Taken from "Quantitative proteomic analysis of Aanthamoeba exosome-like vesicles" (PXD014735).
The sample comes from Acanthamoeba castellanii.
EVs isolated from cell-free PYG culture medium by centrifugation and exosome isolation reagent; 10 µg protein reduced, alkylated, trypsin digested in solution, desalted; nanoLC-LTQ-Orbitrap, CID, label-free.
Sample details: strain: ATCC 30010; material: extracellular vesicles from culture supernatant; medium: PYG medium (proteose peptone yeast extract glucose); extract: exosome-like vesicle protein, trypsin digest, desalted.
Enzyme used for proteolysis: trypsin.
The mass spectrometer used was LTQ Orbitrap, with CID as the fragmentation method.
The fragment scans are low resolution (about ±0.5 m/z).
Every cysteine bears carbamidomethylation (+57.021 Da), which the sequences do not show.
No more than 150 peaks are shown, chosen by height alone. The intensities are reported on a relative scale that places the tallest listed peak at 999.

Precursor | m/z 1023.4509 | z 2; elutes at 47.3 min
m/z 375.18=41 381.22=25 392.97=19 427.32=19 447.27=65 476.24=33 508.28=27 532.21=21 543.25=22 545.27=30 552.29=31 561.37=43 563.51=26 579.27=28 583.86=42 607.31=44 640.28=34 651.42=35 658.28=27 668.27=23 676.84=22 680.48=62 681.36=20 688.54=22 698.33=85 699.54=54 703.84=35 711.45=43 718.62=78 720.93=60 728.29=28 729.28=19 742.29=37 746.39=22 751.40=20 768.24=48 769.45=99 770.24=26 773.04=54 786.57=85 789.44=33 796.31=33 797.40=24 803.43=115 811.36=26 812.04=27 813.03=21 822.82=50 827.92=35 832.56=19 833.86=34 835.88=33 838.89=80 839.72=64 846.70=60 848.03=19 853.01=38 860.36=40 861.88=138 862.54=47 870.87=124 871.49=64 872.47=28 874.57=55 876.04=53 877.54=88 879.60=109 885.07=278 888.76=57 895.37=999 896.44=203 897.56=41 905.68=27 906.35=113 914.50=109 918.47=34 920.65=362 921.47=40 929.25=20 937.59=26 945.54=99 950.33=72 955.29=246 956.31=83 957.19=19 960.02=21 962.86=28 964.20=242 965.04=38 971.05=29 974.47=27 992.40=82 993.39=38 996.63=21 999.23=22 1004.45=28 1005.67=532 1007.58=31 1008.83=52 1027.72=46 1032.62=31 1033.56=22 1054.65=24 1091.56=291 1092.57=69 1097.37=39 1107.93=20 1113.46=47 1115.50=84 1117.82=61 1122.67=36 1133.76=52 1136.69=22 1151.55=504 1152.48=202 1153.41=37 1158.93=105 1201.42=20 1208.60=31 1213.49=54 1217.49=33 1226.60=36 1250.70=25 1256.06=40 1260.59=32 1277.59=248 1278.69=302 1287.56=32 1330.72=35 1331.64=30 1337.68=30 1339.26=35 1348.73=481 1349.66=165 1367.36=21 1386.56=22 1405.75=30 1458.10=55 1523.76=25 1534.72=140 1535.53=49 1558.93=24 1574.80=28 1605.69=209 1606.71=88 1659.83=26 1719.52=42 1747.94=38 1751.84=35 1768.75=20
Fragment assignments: 698.33 y7, 751.40 y8-H2O, 769.45 y8, 796.31 b6, 803.43 b14 2+, 885.07 b15 2+, 895.37 b7, 896.44 b7 isotope, 920.65 b16 2+, 955.29 y9, 956.31 y9 isotope, 964.20 b17 2+, 974.47 b8-H2O, 992.40 b8, 993.39 b8 isotope, 1091.56 b9, 1092.57 b9 isotope, 1151.55 y11, 1152.48 y11 isotope, 1250.70 y12, 1260.59 b10-NH3, 1277.59 b10, 1348.73 b11, 1349.66 b11 isotope, 1405.75 b12, 1534.72 b13, 1535.53 b13 isotope, 1605.69 b14, 1606.71 b14 isotope, 1768.75 b15
Call: FM[Oxidation]DRDDVPVWAGEAYAST (prob. 99%)
Mods: oxidation on M2; Theoretical neutral mass: 2044.8837 Da; Mass error: +1.8 ppm; Share of listed intensity explained: 49%; Cleavages seen: 12 of 17; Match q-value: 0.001; From protein: Inosineuridine preferring nucleoside hydrolase family protein (ACA1_101060, L8GG65); Precursor neutral mass: 2044.887 Da; Termini: one end was not made by the enzyme; Residues whose order the peaks leave open: F1-D6